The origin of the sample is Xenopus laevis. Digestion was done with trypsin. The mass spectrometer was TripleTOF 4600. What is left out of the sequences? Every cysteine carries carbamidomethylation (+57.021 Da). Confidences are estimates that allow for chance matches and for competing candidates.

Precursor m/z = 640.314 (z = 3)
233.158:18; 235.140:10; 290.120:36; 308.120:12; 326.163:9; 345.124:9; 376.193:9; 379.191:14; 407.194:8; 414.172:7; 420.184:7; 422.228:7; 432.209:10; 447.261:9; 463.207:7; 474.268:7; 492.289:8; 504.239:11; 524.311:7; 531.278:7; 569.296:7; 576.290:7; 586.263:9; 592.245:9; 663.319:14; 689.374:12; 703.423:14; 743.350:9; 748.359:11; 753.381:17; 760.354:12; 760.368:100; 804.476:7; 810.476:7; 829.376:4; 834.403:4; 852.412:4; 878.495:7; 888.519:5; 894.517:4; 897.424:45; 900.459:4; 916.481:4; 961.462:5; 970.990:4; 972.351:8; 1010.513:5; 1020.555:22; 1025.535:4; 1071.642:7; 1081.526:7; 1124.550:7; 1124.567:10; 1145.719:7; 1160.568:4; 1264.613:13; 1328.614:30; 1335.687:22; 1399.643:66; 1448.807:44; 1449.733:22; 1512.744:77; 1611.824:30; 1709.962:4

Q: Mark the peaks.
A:
- 760.368: y6
- 1512.744: y13
- 1399.643: y12
- 897.424: y7
- 290.120: b3-H2O
- 1611.824: y14
- 1328.614: y11
- 663.319: y5
- 1264.613: y11-CH4SO
- 308.120: b3
- 748.359: y13-NH3++
- 447.261: internal-YVLA
- 743.350: y6-NH3
- 407.194: b4
- 420.184: y3-NH3
- 1124.550: y9
- 1010.513: y8

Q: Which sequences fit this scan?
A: GSYVLAGM[Oxidation]NIHPPEFDR, probability 99%